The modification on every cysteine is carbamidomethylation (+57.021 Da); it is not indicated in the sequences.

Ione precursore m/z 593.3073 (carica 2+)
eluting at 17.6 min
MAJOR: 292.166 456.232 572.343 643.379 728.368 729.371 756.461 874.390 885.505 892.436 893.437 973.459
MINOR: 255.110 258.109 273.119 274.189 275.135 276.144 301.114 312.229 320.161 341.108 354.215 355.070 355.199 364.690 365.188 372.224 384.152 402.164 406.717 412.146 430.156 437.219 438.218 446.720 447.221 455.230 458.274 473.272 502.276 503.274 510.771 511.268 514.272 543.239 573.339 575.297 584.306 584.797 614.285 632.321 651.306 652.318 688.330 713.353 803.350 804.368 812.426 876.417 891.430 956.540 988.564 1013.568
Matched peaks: 458.274 (y(4)), 688.330 (y(6)), 803.350 (y(7)), 874.390 (y(8)), 973.459 (y(9)), 312.229 (b(3)), 584.306 (parent-H2O++), 584.797 (parent-NH3++)
Best match: VLVADDDPVSR
Est. probability: 0.90
PTMs: none | Explained intensity: 12% | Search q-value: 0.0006

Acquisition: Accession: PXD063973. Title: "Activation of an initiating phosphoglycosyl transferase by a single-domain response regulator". Species sampled: Myxococcus xanthus DK 1622. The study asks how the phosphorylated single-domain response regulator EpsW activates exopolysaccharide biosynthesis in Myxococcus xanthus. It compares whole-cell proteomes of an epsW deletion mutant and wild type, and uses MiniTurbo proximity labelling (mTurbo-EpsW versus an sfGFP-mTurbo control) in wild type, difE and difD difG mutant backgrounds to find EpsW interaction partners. Recorded for this sample: strain: DK1622 background; material: cells. Digestion: trypsin. The peptide ions were fragmented by HCD; the mass spectrometer was Orbitrap Exploris 480.